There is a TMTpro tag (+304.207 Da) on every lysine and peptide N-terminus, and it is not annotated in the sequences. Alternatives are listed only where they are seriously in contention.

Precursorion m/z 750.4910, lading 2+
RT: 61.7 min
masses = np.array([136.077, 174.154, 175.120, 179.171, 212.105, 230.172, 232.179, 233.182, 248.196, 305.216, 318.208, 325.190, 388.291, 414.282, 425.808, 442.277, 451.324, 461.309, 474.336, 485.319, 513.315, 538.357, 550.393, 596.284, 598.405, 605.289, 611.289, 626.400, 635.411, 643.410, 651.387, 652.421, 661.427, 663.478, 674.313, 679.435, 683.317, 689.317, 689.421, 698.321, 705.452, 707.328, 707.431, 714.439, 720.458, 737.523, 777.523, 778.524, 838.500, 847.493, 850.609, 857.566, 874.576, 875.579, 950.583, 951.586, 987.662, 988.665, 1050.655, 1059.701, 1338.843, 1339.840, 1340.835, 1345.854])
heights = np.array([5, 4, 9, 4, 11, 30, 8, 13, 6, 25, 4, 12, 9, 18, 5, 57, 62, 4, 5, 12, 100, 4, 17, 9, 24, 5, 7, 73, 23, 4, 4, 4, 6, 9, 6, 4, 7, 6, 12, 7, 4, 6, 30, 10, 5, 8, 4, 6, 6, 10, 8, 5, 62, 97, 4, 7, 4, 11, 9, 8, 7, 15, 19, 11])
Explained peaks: 212.105 -> internal PN | 305.216 -> whole tag | 325.190 -> internal IPN | 414.282 -> a1+ | 442.277 -> b1+ | 451.324 -> y1+ | 485.319 -> a2+ | 513.315 -> b2+ | 550.393 -> y2+ | 598.405 -> a3+ | 626.400 -> b3+ | 663.478 -> y3+ | 777.523 -> y4+ | 874.576 -> y5+ | 950.583 -> b6+ | 987.662 -> y6+
Likeliest peptide: HAIPNLVK
Est. probability: 99%
Calculated monoisotopic mass: 1498.9481 Da
Bonds covered: 7 of 7
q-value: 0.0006
Residues whose order the peaks leave open: none

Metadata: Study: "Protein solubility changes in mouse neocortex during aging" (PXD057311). Organism: Mus musculus. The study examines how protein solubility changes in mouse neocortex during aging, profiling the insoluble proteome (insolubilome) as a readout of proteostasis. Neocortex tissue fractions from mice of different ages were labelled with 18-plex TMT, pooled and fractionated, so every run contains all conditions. Experimental condition: run type: fraction series; material: neocortex; fraction: basic pH fraction 20. Proteolytic enzyme: trypsin. Recorded with HCD fragmentation (instrument: Orbitrap Exploris 480).